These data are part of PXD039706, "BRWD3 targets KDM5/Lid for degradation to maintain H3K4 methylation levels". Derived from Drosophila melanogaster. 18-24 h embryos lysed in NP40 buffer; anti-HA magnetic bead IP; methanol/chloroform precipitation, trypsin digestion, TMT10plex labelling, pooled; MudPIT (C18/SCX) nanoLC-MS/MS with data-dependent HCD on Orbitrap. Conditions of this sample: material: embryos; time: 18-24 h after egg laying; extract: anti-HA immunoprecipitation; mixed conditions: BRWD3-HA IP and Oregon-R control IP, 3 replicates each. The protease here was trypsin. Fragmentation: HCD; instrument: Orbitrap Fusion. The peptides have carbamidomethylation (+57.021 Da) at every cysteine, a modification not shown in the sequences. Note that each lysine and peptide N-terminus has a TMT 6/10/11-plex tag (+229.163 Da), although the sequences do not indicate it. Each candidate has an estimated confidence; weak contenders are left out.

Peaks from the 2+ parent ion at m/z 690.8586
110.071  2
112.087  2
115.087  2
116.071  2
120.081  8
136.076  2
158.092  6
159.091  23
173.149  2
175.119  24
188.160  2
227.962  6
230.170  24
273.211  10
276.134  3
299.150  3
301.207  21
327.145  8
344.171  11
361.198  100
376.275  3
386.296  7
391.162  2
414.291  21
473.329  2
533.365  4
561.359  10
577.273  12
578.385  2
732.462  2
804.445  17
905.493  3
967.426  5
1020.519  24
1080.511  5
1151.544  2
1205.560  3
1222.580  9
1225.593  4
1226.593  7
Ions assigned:
| m/z | ion |
|---|---|
| 175.119 | y1+ |
| 361.198 | y2+ |
| 577.273 | y4+ |
| 967.426 | y7+ |
| 1080.511 | y8+ |
| 301.207 | b1+ |
| 414.291 | b2+ |
| 561.359 | b3+ |
| 804.445 | b5+ |
| 905.493 | b6+ |
| 1020.519 | b7+ |
| 158.092 | y1-NH3+ |
| 344.171 | y2-NH3+ |
| 273.211 | a1+ |
| 386.296 | a2+ |
| 533.365 | a3+ |
| 276.134 | internal FQ |
| 391.162 | internal FQD |
| 112.087 | imm R-NH3 |
| 120.081 | imm F |
| 159.091 | imm W |
| 230.170 | whole tag |
Sequences that fit: {"ALFQDTDWR": "99%"}
PTMs: only the fixed ones
Precursor error: -0.7 ppm
Bond coverage: 7 of 8
From protein: Centromere/kinetochore protein zw10 (Zw10, Q9W4X9)
Protein positions: 705-713
Order taken from the database: Q4-D5